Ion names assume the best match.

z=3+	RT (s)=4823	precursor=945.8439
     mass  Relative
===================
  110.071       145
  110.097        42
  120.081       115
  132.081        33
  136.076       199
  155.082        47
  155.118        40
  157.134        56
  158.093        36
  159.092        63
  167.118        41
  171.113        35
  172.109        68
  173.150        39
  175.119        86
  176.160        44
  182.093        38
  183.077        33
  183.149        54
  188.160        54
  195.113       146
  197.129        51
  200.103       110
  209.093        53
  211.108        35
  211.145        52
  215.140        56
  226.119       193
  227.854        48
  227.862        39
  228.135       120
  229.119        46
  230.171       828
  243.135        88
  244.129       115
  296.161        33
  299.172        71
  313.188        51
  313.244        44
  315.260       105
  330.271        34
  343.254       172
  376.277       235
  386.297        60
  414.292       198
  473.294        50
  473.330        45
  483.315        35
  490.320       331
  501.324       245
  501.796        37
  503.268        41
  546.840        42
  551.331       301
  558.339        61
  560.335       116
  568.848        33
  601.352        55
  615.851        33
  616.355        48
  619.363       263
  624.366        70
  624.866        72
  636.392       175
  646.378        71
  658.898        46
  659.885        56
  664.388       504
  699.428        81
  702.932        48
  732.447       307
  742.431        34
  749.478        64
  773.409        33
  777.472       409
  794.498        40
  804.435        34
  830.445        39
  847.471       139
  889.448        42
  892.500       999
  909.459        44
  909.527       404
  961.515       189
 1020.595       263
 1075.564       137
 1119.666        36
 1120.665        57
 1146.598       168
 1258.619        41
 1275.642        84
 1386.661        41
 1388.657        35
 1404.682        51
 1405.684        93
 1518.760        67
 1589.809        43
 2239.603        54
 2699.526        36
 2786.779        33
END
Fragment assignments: [(376.277, "y1 +K[TMT6plex]"), (490.320, "y2 +N"), (619.363, "y3 +E"), (732.447, "y4 +L"), (847.471, "y5 +D"), (961.515, "y6 +N"), (1075.564, "y7 +N"), (1146.598, "y8 +A"), (1275.642, "y9 +E"), (1404.682, "y10 +E"), (1020.595, "b7"), (1119.666, "b8 +V"), (560.335, "b8²⁺"), (624.366, "b9²⁺ +Q"), (659.885, "b10²⁺ +A"), (473.294, "y2-NH3"), (601.352, "y3-H2O"), (830.445, "y5-NH3"), (1258.619, "y9-NH3"), (1386.661, "y10-H2O"), (167.118, "b2-H2O"), (501.796, "b7-H2O²⁺"), (551.331, "b8-H2O²⁺"), (615.851, "b9-NH3²⁺"), (157.134, "a2"), (299.172, "int. VQA"), (313.188, "int. QAL"), (136.076, "immonium Y"), (230.171, "cleaved tag"), (616.355, "b9-NH3²⁺ 13C"), (624.866, "b9²⁺ 13C")]
Peptide: LASYLDK[TMT6plex]VQALEEANNDLENK[TMT6plex]
ID confidence: firm
Monoisotopic mass: 2834.5067 Da
Error: +1.1 ppm
Explained intensity: 40%
Protein match: Keratin, type I cytoskeletal 9 (KRT9, P35527)
Position in protein: 164-184
Organism: Homo sapiens
Measured neutral mass: 2834.510 Da

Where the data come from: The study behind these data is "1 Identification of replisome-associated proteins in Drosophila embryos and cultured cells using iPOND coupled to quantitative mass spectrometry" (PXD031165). The sample analysed here came from Drosophila melanogaster. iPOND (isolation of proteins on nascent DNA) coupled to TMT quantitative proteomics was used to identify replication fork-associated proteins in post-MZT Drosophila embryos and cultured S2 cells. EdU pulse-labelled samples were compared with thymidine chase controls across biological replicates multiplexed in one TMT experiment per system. Digested with trypsin. The method of fragmentation was HCD.